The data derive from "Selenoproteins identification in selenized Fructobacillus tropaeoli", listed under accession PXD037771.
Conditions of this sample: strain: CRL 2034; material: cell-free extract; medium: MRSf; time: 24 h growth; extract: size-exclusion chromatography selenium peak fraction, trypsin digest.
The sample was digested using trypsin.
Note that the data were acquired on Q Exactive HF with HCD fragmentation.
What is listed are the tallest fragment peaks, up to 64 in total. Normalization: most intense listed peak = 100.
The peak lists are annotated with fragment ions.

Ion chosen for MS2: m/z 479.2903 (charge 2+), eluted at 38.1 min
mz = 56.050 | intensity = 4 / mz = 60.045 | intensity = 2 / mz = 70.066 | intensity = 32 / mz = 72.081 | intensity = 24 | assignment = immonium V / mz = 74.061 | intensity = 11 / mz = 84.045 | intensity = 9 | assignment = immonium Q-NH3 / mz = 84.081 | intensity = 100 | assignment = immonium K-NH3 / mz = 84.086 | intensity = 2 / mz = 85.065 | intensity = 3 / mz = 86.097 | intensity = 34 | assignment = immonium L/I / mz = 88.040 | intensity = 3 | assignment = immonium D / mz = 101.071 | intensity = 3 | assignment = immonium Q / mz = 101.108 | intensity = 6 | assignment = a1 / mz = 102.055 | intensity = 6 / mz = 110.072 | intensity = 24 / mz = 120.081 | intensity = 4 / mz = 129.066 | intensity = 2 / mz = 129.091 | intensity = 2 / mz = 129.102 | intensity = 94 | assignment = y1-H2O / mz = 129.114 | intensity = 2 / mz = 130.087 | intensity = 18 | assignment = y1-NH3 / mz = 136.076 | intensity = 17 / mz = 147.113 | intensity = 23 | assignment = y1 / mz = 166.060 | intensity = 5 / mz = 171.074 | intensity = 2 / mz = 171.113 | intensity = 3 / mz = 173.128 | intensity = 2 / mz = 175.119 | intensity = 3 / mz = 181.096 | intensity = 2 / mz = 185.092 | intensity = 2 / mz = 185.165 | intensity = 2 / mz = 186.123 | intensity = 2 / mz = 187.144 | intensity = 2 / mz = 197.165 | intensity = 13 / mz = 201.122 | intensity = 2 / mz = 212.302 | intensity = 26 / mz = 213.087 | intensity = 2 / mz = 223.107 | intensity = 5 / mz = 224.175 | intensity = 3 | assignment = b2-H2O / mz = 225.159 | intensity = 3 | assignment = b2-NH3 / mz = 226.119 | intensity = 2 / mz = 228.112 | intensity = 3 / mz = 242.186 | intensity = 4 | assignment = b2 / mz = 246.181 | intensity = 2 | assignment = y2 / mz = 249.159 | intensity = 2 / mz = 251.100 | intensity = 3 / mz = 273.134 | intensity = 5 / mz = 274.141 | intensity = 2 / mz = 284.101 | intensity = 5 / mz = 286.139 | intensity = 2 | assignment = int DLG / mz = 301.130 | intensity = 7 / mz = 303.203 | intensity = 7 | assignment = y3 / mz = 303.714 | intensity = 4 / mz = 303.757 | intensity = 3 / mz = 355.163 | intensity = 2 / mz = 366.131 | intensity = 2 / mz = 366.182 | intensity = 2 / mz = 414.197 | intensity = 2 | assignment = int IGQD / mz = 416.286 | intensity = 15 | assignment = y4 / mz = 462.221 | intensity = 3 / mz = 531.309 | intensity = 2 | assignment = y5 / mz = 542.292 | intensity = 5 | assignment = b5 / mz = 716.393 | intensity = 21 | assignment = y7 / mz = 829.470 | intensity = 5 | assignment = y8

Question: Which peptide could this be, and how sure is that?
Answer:
1. KIGQDLGVK, 99%

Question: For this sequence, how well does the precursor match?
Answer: Since the calculated m/z is 479.2900, the error works out to +0.6 ppm.